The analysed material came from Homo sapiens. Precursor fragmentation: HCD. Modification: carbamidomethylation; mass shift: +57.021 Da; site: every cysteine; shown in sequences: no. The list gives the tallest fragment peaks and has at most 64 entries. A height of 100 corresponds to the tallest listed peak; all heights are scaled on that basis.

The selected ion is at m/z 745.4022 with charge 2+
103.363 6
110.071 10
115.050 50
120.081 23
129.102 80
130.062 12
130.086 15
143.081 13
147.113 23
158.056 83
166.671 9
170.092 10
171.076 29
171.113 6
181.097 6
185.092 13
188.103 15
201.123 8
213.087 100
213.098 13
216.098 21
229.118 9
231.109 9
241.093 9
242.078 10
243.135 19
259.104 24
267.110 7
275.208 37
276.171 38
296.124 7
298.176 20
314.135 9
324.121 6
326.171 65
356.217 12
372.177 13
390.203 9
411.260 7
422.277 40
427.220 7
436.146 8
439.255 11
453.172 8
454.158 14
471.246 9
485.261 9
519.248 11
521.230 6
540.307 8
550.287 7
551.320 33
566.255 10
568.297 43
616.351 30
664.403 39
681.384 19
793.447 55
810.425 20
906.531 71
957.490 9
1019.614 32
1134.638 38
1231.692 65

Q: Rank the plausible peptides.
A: [Carbamyl]-NTPDILEIEFKK (near certain, 99%)

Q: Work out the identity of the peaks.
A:
120.081 → imm(F)
129.102 → y1-18
130.062 → a1
130.086 → y1-17
147.113 → y1
158.056 → b1
185.092 → internal-PD-28
201.123 → internal-DI-28
213.087 → internal-PD
229.118 → internal-DI
231.109 → a2
241.093 → b2-18
242.078 → b2-17
243.135 → internal-LE
259.104 → b2
275.208 → y2
276.171 → internal-FK
296.124 → internal-TPD-18
314.135 → internal-TPD
326.171 → internal-PDI
356.217 → internal-ILE
372.177 → internal-EIE
390.203 → internal-IEF
422.277 → y3
427.220 → internal-TPDI
439.255 → internal-PDIL
453.172 → b4-18
454.158 → b4-17
471.246 → internal-DILE
485.261 → internal-LEIE
519.248 → internal-EIEF
551.320 → y4
566.255 → b5-18
568.297 → internal-PDILE
616.351 → y10^2+
664.403 → y5
681.384 → internal-PDILEI
793.447 → y6
906.531 → y7
1019.614 → y8
1134.638 → y9
1231.692 → y10

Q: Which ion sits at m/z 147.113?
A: The signal at m/z 147.113 corresponds to y1, namely the last residue (K), charge 1+.